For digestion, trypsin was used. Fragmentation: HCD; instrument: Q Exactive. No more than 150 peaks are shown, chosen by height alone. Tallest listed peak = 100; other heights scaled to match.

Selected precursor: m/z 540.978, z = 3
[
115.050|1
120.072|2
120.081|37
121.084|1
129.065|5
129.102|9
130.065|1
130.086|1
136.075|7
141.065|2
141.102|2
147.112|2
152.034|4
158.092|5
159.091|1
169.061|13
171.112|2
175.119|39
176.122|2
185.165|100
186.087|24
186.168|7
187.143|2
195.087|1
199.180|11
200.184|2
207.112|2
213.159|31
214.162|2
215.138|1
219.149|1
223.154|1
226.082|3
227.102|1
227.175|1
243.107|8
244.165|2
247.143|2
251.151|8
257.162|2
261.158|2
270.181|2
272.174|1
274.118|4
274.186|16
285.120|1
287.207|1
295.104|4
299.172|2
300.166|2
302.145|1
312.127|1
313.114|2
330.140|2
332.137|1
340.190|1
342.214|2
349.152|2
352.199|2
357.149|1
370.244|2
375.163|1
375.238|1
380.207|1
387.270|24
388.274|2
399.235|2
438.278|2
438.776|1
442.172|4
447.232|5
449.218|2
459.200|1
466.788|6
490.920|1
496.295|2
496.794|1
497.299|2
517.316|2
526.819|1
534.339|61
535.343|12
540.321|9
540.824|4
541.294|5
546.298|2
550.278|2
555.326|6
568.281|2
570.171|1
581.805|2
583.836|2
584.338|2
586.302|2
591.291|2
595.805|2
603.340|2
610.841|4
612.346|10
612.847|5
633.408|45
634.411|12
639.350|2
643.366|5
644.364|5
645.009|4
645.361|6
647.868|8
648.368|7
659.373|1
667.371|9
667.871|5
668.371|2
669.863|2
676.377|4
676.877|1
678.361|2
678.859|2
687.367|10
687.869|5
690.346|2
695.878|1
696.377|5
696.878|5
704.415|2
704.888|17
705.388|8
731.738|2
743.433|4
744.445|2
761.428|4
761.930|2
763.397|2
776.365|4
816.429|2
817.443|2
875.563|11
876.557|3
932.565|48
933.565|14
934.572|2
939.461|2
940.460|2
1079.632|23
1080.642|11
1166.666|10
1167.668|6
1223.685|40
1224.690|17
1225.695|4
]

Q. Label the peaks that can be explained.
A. 175.119 y1 +R, 274.186 y2 +V, 387.270 y3 +L, 534.339 y4 +F, 633.408 y5 +V, 438.278 y6 2+ +K(gg), 932.565 y7 +G, 466.788 y7 2+, 1079.632 y8 +F, 1166.666 y9 +S, 583.836 y9 2+, 1223.685 y10 +G, 612.346 y10 2+, 676.377 y11 2+ +Q, 704.888 y12 2+ +G, 761.428 y13 2+ +L, 213.159 b2 +VL, 270.181 b3 +G, 158.092 y1-NH3, 257.162 y2-NH3, 370.244 y3-NH3, 517.316 y4-NH3, 603.340 y10-H2O 2+, 667.371 y11-H2O 2+, 695.878 y12-H2O 2+, 696.377 y12-NH3 2+, 185.165 a2, 171.112 internal-LG, 186.087 internal-GQ, 219.149 internal-VF-CO, 243.107 internal-GQG, 247.143 internal-VF, 261.158 internal-FL, 299.172 internal-LGQ, 300.166 internal-GK(gg), 330.140 internal-GQGS, 342.214 internal-K(gg)V, 349.152 internal-GSFG, 399.235 internal-GK(gg)V, 447.232 internal-FGK(gg), 120.081 imm F, 121.084 imm F iso1, 176.122 y1 iso1, 186.168 a2 iso1, 214.162 b2 iso1, 388.274 y3 iso1, 438.776 y6 2+ iso1, 535.343 y4 iso1, 612.847 y10 2+ iso1, 634.411 y5 iso1, 667.871 y11-H2O 2+ iso1, 668.371 y11-H2O 2+ iso2, 676.877 y11 2+ iso1, 696.878 y12-NH3 2+ iso1, 705.388 y12 2+ iso1, 761.930 y13 2+ iso1, 933.565 y7 iso1, 934.572 y7 iso2, 1080.642 y8 iso1, 1167.668 y9 iso1, 1224.690 y10 iso1, 1225.695 y10 iso2

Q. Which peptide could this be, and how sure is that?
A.
1) VLGQGSFGK(gg)VFLVR [very strong, 99%]